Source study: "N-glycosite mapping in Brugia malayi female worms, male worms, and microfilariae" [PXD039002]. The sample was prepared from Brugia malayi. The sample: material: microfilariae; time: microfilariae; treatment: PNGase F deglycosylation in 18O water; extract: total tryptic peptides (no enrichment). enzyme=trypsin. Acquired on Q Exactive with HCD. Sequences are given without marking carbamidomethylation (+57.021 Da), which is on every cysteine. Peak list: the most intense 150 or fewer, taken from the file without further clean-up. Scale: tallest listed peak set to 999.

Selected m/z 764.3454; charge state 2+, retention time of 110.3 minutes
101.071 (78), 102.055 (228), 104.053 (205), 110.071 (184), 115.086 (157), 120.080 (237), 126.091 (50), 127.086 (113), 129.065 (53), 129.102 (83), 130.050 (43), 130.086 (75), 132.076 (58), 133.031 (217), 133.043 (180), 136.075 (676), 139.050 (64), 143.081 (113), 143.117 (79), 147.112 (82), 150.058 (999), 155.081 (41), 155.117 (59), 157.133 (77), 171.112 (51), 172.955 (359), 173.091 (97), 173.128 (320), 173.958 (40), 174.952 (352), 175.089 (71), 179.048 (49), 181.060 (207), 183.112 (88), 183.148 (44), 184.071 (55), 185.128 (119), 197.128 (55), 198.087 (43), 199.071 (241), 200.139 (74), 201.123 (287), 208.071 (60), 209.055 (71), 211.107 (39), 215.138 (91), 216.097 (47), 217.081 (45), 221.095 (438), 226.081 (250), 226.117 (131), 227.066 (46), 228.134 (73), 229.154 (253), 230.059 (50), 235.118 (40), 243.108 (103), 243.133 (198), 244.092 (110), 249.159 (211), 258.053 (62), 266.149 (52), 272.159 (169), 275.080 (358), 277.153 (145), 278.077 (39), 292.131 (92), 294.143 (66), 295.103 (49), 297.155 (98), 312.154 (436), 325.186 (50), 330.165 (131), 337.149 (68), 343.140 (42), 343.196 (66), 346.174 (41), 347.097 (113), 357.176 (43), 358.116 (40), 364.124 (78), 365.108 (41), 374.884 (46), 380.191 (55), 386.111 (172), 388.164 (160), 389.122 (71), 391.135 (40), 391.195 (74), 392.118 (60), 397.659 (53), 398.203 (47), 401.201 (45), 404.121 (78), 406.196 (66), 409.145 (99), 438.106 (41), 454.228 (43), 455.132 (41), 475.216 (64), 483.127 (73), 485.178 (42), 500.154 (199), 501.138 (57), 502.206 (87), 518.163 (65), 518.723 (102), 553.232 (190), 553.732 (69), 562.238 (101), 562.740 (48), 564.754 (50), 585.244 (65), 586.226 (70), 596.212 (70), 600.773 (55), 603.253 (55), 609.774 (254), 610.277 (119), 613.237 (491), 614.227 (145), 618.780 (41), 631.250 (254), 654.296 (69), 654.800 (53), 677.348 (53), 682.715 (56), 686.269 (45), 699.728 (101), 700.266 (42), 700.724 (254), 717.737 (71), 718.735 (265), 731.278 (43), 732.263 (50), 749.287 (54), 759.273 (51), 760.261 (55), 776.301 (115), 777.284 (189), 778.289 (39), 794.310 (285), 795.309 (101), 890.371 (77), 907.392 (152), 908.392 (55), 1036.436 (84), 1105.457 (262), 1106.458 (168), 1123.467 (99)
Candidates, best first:
  ENCNLYLESLAAM (0.99)
Mods: only the fixed ones; Chemical formula: C64H102N16O23S2; Calculated monoisotopic mass: 1526.6745 Da; Mass error: +1.1 ppm; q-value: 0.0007; Stretches of unproven order: E1-N2
Fragment ions:
a1	102.055
Imm-M	104.053
Imm-C(cam)	133.043
Imm-Y	136.075
y1	150.058
a2	216.097
y2	221.095
b2-H2O	226.081
b2-NH3	227.066
b2	244.092
internal SLA	272.159
y3	292.131
internal LES-H2O	312.154
internal LES	330.165
internal SLAA	343.196
b3-H2O	386.111
internal CNL	388.164
internal NCN	389.122
internal NLY	391.195
internal ESLA	401.201
b3	404.121
internal YLE	406.196
b4-H2O	500.154
b4-NH3	501.138
internal NCNL	502.206
b4	518.163
a5	603.253
b5-H2O	613.237
b5-NH3	614.227
b5	631.250
b6-H2O	776.301
b6-NH3	777.284
b6-NH3 iso1	778.289
b6	794.310
b6 iso1	795.309
b7-NH3	890.371
b7	907.392
b7 iso1	908.392
b8	1036.436
b9-H2O	1105.457
b9-H2O iso1	1106.458
b9	1123.467